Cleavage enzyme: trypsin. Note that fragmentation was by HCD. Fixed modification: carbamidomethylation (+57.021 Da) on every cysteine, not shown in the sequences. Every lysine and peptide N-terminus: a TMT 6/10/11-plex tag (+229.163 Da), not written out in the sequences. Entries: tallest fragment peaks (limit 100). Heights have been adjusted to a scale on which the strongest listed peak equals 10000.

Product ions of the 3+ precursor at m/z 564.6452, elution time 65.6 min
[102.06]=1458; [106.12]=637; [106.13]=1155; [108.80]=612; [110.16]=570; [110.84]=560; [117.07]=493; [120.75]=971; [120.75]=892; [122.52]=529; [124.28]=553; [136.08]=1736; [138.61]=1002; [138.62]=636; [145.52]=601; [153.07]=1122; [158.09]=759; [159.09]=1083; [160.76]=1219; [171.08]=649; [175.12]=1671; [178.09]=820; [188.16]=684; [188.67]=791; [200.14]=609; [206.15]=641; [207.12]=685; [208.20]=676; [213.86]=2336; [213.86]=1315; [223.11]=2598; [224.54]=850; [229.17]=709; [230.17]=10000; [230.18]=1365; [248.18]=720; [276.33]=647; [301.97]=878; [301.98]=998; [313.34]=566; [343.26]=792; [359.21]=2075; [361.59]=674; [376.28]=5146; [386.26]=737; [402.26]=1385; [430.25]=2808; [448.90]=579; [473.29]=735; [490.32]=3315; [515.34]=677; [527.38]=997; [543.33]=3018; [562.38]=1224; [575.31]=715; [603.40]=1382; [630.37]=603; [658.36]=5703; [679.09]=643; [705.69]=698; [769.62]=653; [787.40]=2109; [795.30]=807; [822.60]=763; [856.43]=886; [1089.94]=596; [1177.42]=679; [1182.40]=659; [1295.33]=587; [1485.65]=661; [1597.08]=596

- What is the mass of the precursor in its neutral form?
  Using (m/z − 1.00728) × 3, the mass is 1690.914 Da.

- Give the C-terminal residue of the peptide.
  Lysine, i.e. K.

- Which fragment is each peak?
  y1 +K = 376.28, y2 +N = 490.32, y3 +L = 603.40, b1 +E = 359.21, b2 +A = 430.25, b3 +L = 543.33, b4 +D = 658.36, b5 +E = 787.40, y2-NH3 = 473.29, b6-H2O = 856.43, a2 = 402.26, a3 = 515.34, E immonium = 102.06, intact tag = 230.17

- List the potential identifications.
  1) EALDESTNLNK: confident, 99%

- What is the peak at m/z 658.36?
  mz=658.36; ion=b4; description=the first 4 residues (EALD), charge 1+

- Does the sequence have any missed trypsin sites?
  Count: 0.